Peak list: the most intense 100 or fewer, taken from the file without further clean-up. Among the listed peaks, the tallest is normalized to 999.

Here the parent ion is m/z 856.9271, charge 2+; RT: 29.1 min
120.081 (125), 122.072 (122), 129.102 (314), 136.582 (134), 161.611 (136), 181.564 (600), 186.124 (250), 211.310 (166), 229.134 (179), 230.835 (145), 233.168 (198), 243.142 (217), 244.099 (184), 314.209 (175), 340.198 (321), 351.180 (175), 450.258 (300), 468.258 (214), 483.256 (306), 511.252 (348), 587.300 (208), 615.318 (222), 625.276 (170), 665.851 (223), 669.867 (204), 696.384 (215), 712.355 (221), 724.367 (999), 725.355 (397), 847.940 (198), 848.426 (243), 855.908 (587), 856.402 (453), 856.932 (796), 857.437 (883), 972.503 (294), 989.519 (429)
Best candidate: GKGMHGGVPGGKQFIEN
Reliability: 0.90
Mods: none
Calculated mass: 1711.8464 Da
Precursor error: -4.0 ppm
Intensity explained: 56%
Bond coverage: 5 of 16
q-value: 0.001
Source protein: Extracellular glycoprotein lacritin (LACRT, Q9GZZ8)
Residues: 103-119
Species: Homo sapiens
Observed mass: 1711.840 Da
Residues whose order the peaks leave open: G1-K2, M4-H5, P9-N17
Fragment ions:
m/z 989.519: y9
m/z 186.124: b2
m/z 243.142: b3
m/z 511.252: b5
m/z 625.276: b7
m/z 724.367: b8
m/z 244.099: y2-H2O
m/z 972.503: y9-NH3
m/z 587.300: b13-H2O++
m/z 483.256: a5
m/z 847.940: p-H2O++
m/z 848.426: p-NH3++
m/z 856.932: p++
m/z 340.198: int. PGGK
m/z 351.180: int. HGGV
m/z 468.258: int. PGGKQ
m/z 120.081: Imm-F
m/z 857.437: p++ isotope

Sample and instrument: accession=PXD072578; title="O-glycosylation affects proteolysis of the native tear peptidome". The analysed material came from Homo sapiens. Recorded for this sample: material: tear fluid; extract: endogenous peptides (10 kDa filtrate). Keep in mind that nobody digested this sample with a protease before measuring it. For these measurements the instrument was Orbitrap Eclipse and fragmentation was done by HCD.